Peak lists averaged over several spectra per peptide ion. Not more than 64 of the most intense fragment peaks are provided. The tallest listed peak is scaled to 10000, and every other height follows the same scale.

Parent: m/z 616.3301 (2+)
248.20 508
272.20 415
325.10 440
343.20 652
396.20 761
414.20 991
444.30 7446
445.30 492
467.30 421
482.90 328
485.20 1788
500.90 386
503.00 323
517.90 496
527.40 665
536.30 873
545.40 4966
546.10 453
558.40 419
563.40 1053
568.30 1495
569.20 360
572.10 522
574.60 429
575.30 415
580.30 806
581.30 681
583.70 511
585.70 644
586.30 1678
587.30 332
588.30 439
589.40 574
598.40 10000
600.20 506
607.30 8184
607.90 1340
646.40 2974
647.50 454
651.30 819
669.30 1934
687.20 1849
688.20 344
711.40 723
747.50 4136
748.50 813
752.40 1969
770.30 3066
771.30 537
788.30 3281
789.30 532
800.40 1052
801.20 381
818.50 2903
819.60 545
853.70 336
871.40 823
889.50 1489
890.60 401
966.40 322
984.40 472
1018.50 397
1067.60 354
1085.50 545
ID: AAAEAATTTPVTK
Match confidence: very high
Runners-up: none in contention
Formula: C52H90N14O20; Calculated mass: 1230.6456 Da; Backbone bonds with an ion: 9 of 12; From protein: 5-aminolevulinate synthase, mitochondrial (hem1, O14092); Location: 97-109; Species: Schizosaccharomyces pombe
Peak annotations: 248.20 = y2, 325.10 = b4-18, 343.20 = b4, 396.20 = b5-18, 414.20 = b5, 444.30 = y4, 467.30 = b6-18, 485.20 = b6, 527.40 = y5-18, 536.30 = y11-18^2, 545.40 = y5, 568.30 = b7-18, 569.20 = b7-18 isotope, 586.30 = b7, 587.30 = b7 isotope, 607.30 = precursor-18^2, 646.40 = y6, 647.50 = y6 isotope, 669.30 = b8-18, 687.20 = b8, 688.20 = b8 isotope, 747.50 = y7, 748.50 = y7 isotope, 770.30 = b9-18, 771.30 = b9-18 isotope, 788.30 = b9, 789.30 = b9 isotope, 800.40 = y8-18, 818.50 = y8, 819.60 = y8 isotope, 889.50 = y9, 890.60 = y9 isotope, 984.40 = b11, 1018.50 = y10, 1067.60 = b12-18, 1085.50 = b12

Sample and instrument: This sample is of Schizosaccharomyces pombe origin. Fragment ions were generated by CID. Expect fragment mass errors of up to 0.5 m/z.